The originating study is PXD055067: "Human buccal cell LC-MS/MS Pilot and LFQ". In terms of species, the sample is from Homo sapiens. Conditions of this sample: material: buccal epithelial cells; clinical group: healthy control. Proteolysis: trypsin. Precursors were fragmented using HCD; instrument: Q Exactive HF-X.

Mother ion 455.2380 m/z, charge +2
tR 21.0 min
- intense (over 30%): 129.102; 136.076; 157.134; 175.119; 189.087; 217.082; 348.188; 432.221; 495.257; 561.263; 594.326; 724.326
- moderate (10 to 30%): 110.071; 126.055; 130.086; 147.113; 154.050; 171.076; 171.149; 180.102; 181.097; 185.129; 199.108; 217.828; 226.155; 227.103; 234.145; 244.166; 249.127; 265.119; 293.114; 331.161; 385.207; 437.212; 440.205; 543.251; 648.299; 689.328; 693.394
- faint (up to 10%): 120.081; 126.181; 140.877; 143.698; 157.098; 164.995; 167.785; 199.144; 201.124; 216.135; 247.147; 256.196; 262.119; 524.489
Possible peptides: {"SEVVFNSK": 0.99}
Modifications: none
Precursor error: +1.2 ppm
Share of listed intensity explained: 33%
Cleavages seen: 6 of 7
Protein: Galectin-7 (LGALS7, P47929)
Residues: 58-65
Organism: Homo sapiens
Specificity: one end was not made by the enzyme
Stretches of unproven order: S1-E2
Explained peaks: immonium F = 120.081, y1-H2O = 129.102, y1-NH3 = 130.086, y1 = 147.113, a2 = 189.087, y2-H2O = 216.135, b2 = 217.082, y2 = 234.145, y3-NH3 = 331.161, y3 = 348.188, y4 = 495.257, y5 = 594.326, y6 = 693.394